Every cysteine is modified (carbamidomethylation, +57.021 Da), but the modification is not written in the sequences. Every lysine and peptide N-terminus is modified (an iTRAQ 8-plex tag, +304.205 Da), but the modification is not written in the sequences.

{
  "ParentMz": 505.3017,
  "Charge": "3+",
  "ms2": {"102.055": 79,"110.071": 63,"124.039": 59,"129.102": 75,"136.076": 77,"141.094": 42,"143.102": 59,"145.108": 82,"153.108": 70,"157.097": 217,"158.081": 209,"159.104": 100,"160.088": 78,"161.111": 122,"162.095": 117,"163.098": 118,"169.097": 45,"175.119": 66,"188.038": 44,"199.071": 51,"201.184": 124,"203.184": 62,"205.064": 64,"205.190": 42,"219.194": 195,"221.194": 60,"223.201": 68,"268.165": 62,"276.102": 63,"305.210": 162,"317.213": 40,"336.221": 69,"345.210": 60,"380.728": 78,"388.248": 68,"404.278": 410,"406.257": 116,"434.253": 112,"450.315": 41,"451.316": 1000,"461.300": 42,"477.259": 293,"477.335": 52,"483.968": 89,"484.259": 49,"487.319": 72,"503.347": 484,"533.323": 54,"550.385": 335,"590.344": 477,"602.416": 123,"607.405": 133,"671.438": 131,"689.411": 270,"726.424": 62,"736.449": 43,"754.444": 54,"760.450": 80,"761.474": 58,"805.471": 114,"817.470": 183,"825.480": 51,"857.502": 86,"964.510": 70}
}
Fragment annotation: 451.316 [y1], 550.385 [y2], 754.444 [y4], 825.480 [y5], 477.259 [b2], 590.344 [b3], 689.411 [b4], 760.450 [b5], 817.470 [b6], 964.510 [b7], 483.968 [precursor-CH4SO³⁺], 276.102 [int(AGM[Oxidation])], 305.210 [tag ion]
Possible sequences:
1. GDLVAGM[Oxidation]VK	0.99
Calculated monoisotopic mass: 1512.8795 Da
Precursor mass error: +2.5 ppm
Backbone bonds with an ion: 7 of 8
Source protein: S1 motif domain-containing protein (PHATRDRAFT_10847, B7FU58)
Position in protein: 189-197
Precursor neutral mass: 1512.883 Da
Order taken from the database: G1-D2

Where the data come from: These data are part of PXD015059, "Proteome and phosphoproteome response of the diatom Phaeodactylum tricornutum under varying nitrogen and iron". Material from Phaeodactylum tricornutum was analysed. Experimental condition: material: cells. Protease: trypsin. Instrument: LTQ Orbitrap Velos.